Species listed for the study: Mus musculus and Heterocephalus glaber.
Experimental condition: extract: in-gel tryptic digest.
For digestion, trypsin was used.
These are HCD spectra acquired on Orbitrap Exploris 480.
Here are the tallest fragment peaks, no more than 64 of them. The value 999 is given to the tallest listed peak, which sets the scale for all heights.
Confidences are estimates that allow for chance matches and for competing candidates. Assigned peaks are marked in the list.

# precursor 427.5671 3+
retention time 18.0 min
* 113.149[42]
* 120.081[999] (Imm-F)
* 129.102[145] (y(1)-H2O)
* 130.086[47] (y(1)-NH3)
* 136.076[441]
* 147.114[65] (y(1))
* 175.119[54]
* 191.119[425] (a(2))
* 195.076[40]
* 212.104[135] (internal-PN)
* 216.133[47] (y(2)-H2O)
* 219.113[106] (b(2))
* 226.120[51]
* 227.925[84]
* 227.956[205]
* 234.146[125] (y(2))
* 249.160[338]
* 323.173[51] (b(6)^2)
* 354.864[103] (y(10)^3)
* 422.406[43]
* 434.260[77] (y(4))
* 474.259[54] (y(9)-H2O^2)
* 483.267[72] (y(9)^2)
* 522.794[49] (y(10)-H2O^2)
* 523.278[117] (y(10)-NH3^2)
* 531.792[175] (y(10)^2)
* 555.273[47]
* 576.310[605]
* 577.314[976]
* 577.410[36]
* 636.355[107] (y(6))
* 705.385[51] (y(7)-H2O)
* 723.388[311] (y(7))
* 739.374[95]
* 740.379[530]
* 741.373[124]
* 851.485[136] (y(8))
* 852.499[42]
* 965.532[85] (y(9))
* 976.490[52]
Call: FAPNKSTTSISK [very high, 99%]
Mods: none
Elemental formula: C56H93N15O19
Calculated mass: 1279.6772 Da
Error: +1.8 ppm
Intensity explained: 48%
Bonds covered: 8 of 11
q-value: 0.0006